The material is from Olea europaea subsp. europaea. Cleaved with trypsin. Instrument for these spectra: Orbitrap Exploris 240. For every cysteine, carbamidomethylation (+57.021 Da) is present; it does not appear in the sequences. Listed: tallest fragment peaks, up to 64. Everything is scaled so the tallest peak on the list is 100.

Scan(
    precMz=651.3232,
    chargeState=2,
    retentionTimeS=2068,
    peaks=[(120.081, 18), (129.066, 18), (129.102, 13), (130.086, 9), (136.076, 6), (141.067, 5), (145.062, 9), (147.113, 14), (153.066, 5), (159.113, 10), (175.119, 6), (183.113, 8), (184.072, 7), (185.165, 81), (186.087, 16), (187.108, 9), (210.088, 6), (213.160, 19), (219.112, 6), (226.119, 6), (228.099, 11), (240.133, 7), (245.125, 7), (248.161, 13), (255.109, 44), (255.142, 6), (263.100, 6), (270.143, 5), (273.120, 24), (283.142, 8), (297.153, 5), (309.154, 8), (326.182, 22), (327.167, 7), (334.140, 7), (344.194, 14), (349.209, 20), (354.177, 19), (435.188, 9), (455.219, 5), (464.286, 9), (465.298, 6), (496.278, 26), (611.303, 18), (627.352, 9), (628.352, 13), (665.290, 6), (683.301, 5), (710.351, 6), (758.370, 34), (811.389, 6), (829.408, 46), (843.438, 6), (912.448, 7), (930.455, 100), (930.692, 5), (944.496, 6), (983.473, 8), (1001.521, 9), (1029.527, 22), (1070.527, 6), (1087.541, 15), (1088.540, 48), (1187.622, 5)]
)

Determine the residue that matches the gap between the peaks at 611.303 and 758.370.
The gap comes to 147.067. The residue that fits is phenylalanine (F), residue mass 147.068.

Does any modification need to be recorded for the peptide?
No modification to report.

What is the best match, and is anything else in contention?
AGGSVTAFDFTTK
Estimated confidence: 99%

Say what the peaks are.
F immonium: 120.08
b2+: 129.07
y1-H2O+: 129.10
y1-NH3+: 130.09
GS internal: 145.06
y1+: 147.11
SV-CO internal: 159.11
b3+: 186.09
SV internal: 187.11
AF internal: 219.11
a4+: 245.13
y2+: 248.16
b4-H2O+: 255.11
FD internal: 263.10
b4+: 273.12
AFD internal: 334.14
y3+: 349.21
b5-H2O+: 354.18
TAFD internal: 435.19
y4+: 496.28
y5+: 611.30
y6+: 758.37
y7+: 829.41
y8-H2O+: 912.45
y8+: 930.46
y9+: 1029.53

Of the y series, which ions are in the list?
y1, y2, y3, y4, y5, y6, y7, y8 and y9.